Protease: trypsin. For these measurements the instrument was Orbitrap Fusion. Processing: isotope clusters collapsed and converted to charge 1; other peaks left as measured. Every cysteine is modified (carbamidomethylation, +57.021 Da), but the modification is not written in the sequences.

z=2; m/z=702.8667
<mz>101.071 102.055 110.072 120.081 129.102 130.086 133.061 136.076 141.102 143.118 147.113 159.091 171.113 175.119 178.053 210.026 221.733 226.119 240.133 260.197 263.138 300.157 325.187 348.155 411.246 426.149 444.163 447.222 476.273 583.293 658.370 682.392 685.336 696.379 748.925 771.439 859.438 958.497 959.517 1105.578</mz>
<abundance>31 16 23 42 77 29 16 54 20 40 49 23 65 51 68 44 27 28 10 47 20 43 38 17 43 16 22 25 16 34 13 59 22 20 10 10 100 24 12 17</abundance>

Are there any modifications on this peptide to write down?
No modification to report.

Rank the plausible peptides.
VAEFVYLGDHVR (prob. 0.99)

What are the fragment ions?
ion	m/z
y1 +R	175.119
y3 +HV	411.246
y5 +GD	583.293
y6 +L	696.379
y7 +Y	859.438
y8 +V	958.497
y9 +F	1105.578
b2 +VA	171.113
b3 +E	300.157
b4 +F	447.222
a2	143.118
internal VY	263.138
internal AEF	348.155
immonium E	102.055
immonium H	110.072
immonium F	120.081
immonium Y	136.076

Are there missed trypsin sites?
The peptide contains none.

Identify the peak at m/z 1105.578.
It is y9 at m/z 1105.578: the last 9 residues (FVYLGDHVR), charge 1+.